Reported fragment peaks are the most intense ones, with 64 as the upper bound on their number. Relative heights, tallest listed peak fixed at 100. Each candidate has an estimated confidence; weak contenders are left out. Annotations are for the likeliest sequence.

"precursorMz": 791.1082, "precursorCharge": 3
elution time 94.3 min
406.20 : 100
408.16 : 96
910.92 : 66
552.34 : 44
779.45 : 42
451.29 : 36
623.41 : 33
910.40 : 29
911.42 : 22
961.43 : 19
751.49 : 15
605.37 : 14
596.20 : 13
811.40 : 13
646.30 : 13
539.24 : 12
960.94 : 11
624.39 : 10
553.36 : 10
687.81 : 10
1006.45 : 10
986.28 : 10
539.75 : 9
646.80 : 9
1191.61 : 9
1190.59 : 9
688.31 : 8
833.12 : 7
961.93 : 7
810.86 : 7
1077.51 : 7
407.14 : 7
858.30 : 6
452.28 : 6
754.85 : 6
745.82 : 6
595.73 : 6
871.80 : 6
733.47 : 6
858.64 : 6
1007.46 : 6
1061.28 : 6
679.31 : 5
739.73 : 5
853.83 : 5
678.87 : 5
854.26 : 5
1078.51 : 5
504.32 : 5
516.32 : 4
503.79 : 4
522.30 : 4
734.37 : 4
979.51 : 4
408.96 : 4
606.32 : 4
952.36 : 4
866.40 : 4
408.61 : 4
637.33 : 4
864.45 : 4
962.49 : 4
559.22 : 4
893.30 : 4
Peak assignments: y1 +K(+304.21) 451.29; y2 +T 552.34; y3 +A 623.41; y4 +Q 751.49; y5 +L 864.45; y6 +D 979.51; b7 1006.45; b8 +A 1077.51; b8++ 539.24; b9 +L 1190.59; b9++ 596.20; b10++ +T 646.30; b13++ +TDL 811.40; b15++ +QA 910.92; b16++ +T 960.94; y3-H2O 605.37; y4-H2O 733.47; b10-H2O++ 637.33; b11-H2O++ 687.81; y1 13C 452.28; y2 13C 553.36; y3 13C 624.39; b7 13C 1007.46; b8 13C 1078.51
Hits:
1) (+304.21)-AGNQSMIALTTDLQATK(+304.21) [very strong]
Mods: a TMTpro tag on the N-terminus and a TMTpro tag on K17
Formula: C89[13C]14H177N23[15N]4O33S
Explained intensity: 42%
Cleavages seen: 10 of 16
From protein: Nesprin-2 (SYNE2, Q8WXH0)
Position in protein: 2660-2676
Taxon: Homo sapiens
Neutral mass: 2370.303 Da

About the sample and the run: Derived from Homo sapiens. Recorded for this sample: strain: Ramos; material: cells; extract: streptavidin enrichment of probe-labelled proteins (protein-directed ABPP); method: TMT multiplex, MS3, Orbitrap; multiplexed conditions: DMSO or competitors FWG-1A, FWG-1B, FWG-2A, FWG-2B (50 µM, 3 h) followed by alkyne probes FWG-3A, FWG-3B, FWG-4A, FWG-4B (10 µM, 1 h); fraction: 08. Digestion protease: trypsin. Fragmentation was carried out by CID. Fragment tolerance: 0.5 m/z.